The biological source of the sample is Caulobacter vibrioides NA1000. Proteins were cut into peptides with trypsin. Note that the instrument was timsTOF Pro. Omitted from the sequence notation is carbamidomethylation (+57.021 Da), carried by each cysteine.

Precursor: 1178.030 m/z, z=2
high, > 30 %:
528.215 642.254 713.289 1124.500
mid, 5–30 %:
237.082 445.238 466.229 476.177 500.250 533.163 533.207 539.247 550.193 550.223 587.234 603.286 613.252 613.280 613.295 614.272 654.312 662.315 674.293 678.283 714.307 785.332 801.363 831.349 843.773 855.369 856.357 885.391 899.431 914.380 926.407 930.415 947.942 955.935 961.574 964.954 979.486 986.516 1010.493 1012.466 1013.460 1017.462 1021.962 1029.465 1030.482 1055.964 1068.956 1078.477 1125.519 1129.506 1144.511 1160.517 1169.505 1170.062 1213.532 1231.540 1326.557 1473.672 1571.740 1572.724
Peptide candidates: {"VDVNQGTTDVDSPTAAAAGGTMNY": "fairly high"}
Modifications: none
Elemental formula: C96H151N27O40S
Monoisotopic mass: 2354.0332 Da
Cleavages seen: 11 of 23
Protein match: TonB-dependent receptor (CCNA_00210, A0A0H3C4Q2)
Protein positions: 142-165
Protein's organism: Caulobacter vibrioides
Neutral mass: 2354.045 Da
Specificity: one end was not made by the enzyme
Peak assignments: y4 at 528.215; b5-NH3 at 539.247; b6 at 613.295; y6 at 642.254; y7 at 713.289; y9 at 855.369; y10 at 926.407; b9 at 930.415; b10-NH3 at 1012.466; b10-NH3 13C at 1013.460; b10 at 1029.465; y12 at 1124.500; b11 at 1144.511; precursor-NH3^2 at 1169.505; b12-H2O at 1213.532; b12 at 1231.540; y14 at 1326.557; b16 at 1571.740